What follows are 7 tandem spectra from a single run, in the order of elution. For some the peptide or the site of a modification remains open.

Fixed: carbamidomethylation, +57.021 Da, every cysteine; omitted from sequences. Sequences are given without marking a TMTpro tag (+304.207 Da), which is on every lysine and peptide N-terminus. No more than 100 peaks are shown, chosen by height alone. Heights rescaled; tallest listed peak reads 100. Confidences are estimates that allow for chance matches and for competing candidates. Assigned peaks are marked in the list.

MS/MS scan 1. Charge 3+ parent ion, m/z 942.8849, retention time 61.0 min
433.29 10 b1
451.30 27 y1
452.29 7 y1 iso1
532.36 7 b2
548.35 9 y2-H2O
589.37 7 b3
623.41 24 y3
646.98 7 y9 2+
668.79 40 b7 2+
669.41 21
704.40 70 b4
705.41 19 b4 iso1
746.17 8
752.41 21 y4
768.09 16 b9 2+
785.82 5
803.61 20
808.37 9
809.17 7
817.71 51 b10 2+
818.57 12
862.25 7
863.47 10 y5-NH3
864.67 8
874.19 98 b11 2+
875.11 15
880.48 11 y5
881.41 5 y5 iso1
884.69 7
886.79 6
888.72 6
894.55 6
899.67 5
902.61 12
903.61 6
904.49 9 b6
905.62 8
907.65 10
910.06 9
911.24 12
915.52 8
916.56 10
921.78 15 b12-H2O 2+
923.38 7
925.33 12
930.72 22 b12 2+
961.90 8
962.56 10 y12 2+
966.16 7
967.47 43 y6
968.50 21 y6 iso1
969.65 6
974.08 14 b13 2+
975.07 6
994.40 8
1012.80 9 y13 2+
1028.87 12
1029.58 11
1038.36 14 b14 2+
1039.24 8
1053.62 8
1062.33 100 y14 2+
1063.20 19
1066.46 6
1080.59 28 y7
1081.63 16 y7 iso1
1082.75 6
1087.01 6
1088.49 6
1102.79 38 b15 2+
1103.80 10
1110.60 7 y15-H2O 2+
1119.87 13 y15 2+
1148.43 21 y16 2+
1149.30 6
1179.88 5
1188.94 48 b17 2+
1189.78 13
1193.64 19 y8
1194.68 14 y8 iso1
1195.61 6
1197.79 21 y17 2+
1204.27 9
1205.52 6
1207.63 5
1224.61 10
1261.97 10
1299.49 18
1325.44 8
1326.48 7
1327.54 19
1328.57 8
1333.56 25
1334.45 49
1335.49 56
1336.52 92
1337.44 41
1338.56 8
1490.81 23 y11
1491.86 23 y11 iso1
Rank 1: QVGN(deam)VTKPTVIISQEGDK
How sure: 99%
Cleavages seen: 15 of 17
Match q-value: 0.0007
Organism: Homo sapiens
Precursor neutral mass: 2825.633 Da

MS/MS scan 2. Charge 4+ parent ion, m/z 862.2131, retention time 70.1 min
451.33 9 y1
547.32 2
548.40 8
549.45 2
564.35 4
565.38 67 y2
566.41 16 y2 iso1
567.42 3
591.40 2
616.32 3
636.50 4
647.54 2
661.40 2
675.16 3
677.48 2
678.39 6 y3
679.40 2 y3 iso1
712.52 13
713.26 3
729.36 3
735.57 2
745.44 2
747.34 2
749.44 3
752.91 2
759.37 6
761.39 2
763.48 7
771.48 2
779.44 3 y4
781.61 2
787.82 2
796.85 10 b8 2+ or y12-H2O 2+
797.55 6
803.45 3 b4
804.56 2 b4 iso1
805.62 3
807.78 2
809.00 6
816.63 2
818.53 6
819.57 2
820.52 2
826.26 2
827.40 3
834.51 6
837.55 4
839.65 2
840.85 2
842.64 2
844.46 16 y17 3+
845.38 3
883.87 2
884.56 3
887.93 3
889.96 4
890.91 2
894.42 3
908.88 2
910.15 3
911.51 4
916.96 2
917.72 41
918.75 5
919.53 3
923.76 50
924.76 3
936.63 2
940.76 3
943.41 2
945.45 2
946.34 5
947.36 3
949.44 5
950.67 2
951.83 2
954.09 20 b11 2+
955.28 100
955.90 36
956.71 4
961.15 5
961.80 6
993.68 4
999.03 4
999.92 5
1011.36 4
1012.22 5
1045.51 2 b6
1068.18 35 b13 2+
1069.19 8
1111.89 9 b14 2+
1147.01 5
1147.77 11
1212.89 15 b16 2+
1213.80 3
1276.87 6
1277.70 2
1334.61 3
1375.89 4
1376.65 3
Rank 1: QLQELEDKQN(deam)ADISAMQDTINK
How sure: 60%
Could also be: Q(deam)LQELEDKQNADISAMQDTINK (15%); QLQELEDKQ(deam)NADISAMQDTINK (10%); QLQ(deam)ELEDKQNADISAMQDTINK (10%)
Organism: Homo sapiens
Precursor neutral mass: 3444.823 Da

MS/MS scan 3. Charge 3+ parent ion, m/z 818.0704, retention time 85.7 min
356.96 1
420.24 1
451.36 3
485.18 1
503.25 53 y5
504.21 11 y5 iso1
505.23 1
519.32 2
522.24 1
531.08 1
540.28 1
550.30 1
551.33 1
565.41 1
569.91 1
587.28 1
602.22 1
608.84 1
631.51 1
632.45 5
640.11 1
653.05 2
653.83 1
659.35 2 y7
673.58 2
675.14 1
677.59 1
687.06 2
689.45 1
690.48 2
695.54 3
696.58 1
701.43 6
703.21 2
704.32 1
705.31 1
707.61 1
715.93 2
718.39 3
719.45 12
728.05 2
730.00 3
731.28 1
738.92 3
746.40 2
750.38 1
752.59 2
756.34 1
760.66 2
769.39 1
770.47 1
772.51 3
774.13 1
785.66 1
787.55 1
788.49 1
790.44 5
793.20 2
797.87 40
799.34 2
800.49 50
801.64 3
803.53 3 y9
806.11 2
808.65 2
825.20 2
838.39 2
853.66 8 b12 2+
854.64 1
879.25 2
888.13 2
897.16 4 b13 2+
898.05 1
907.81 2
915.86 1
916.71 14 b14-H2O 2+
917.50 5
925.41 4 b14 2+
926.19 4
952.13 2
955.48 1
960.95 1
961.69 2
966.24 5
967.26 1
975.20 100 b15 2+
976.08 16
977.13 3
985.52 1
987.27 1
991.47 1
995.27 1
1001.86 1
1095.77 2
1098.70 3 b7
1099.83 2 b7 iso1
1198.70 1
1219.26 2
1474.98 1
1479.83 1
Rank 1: SLEGFFIYEEEGSGVPGSSR with an M+1 precursor
How sure: 90%
Cleavages seen: 6 of 19
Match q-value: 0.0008
Organism: Homo sapiens
Precursor neutral mass: 2451.189 Da (M+1 peak)

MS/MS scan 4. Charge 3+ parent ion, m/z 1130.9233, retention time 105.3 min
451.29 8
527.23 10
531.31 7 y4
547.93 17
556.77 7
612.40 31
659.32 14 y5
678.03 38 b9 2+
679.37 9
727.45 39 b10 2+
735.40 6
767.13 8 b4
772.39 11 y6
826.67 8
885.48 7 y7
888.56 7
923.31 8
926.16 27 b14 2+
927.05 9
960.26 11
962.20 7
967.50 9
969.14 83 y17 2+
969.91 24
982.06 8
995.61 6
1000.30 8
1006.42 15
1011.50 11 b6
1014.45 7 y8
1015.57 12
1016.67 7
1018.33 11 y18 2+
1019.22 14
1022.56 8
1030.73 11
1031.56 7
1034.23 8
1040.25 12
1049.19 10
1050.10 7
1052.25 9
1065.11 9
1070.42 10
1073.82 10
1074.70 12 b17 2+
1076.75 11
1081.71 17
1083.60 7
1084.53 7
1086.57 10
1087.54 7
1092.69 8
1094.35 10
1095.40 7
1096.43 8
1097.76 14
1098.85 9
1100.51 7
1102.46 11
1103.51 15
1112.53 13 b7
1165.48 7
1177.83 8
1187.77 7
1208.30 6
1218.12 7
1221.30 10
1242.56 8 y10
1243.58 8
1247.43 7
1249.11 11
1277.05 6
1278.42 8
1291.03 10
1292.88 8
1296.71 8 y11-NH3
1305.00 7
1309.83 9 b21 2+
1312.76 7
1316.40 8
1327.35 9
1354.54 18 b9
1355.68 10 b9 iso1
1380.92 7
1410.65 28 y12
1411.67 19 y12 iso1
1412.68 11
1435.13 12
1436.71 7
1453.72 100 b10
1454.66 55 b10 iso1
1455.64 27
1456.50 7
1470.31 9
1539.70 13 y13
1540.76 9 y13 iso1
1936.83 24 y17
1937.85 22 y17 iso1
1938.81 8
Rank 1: VM(ox)SEMLTELVPTQAEPADLELLQELNR with an M+1 precursor
How sure: 55%
Could also be: VMSEM(ox)LTELVPTQAEPADLELLQELNR with an M+1 precursor (40%)
Organism: Homo sapiens
Precursor neutral mass: 3389.748 Da (M+1 peak)

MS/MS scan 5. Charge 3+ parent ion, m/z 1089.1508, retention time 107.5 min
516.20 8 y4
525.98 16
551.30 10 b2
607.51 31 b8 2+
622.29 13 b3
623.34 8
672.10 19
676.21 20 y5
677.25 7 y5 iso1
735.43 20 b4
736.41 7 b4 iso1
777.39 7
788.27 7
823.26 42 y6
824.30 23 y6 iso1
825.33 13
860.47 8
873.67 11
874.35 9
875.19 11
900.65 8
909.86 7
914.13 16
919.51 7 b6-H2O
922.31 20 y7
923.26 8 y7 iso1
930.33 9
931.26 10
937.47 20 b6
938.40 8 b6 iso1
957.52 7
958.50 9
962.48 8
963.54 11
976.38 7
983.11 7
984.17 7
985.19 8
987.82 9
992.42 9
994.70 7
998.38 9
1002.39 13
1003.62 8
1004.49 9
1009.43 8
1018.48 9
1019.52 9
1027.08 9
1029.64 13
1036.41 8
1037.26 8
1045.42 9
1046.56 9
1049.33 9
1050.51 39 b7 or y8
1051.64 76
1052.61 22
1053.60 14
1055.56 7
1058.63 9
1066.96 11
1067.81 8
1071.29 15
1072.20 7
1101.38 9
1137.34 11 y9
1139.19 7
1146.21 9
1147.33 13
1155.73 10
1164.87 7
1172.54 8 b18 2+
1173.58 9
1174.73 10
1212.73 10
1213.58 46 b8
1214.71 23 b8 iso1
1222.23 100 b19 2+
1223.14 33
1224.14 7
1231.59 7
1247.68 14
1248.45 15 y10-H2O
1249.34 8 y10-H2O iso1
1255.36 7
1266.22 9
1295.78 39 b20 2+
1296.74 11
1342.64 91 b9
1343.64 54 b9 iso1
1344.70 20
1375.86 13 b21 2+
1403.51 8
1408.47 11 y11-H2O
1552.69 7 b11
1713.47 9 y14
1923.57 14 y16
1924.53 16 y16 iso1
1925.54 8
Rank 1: FVAISDLYEPIDDGCESQVFCSCSY
How sure: 90%
Could also be: FVAISDLYEPIDDGCEQSVFCSCSY (5%)
Cleavages seen: 12 of 24
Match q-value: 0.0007
Organism: Homo sapiens
Precursor neutral mass: 3264.431 Da

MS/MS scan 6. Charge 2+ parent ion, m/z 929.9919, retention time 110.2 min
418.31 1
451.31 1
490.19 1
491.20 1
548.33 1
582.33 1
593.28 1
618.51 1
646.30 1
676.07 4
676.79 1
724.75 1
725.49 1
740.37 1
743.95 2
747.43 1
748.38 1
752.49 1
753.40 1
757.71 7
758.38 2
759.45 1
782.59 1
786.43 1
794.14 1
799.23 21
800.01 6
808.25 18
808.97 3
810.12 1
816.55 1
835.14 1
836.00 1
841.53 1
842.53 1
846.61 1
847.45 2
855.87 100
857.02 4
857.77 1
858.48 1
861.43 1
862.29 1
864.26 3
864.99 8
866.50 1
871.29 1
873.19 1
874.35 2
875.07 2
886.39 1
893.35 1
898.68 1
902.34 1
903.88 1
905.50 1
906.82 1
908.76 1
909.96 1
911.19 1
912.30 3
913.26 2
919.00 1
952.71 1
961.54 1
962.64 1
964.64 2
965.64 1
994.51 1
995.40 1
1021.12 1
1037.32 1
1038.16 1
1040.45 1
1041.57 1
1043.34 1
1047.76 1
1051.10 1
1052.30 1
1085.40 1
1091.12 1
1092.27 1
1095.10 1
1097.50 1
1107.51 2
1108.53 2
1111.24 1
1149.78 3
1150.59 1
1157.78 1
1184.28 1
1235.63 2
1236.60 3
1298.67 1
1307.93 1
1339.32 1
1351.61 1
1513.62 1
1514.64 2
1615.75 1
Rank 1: LQADDFLQDYTLL
How sure: 90%
Cleavages seen: 0 of 12
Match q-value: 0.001
Organism: Homo sapiens
Precursor neutral mass: 1857.969 Da

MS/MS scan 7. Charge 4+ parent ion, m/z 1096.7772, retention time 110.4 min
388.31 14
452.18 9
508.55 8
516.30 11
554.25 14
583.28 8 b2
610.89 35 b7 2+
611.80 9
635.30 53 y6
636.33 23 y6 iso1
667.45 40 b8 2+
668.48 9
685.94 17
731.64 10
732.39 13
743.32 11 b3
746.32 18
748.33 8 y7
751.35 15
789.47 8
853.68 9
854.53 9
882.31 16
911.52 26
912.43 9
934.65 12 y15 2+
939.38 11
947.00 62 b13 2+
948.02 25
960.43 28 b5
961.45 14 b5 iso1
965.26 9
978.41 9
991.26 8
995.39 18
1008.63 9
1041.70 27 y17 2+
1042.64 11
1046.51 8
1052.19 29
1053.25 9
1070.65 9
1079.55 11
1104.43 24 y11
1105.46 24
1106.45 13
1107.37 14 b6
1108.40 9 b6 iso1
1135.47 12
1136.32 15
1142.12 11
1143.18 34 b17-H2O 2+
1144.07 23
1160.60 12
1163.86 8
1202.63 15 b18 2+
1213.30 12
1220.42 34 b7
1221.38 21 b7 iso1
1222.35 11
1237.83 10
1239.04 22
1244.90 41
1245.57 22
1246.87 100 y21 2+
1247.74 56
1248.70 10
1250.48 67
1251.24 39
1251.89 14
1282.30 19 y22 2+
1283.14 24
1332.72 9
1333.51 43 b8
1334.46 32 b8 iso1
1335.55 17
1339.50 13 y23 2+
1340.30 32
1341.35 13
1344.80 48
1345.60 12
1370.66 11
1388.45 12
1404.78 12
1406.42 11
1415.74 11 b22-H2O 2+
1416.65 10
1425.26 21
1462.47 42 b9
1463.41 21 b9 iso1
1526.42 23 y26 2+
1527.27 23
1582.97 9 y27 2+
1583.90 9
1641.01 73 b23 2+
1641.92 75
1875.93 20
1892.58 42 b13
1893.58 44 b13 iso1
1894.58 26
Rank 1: DYCGCM(ox)IIEDEDAPISITLDDTKPDGSLPAIMGF
How sure: 90%
Cleavages seen: 16 of 33
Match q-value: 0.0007
Organism: Homo sapiens
Precursor neutral mass: 4383.080 Da

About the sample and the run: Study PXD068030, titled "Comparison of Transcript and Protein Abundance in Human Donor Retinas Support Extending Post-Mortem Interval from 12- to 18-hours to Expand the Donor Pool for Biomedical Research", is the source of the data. Species: Homo sapiens. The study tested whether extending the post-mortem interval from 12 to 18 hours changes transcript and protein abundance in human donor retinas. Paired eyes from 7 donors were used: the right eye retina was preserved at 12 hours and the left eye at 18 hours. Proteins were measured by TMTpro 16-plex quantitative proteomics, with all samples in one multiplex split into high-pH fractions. Sample conditions: material: retina (macular punch inferior to fovea); mixed in multiplex: post-mortem interval 12 h and 18 h, 7 donors; fraction: high pH fraction 24% acetonitrile. The protein sample was treated with trypsin for digestion. Acquisition: CID on Orbitrap Eclipse. Fragment masses are of low resolution, good to about 0.5 m/z.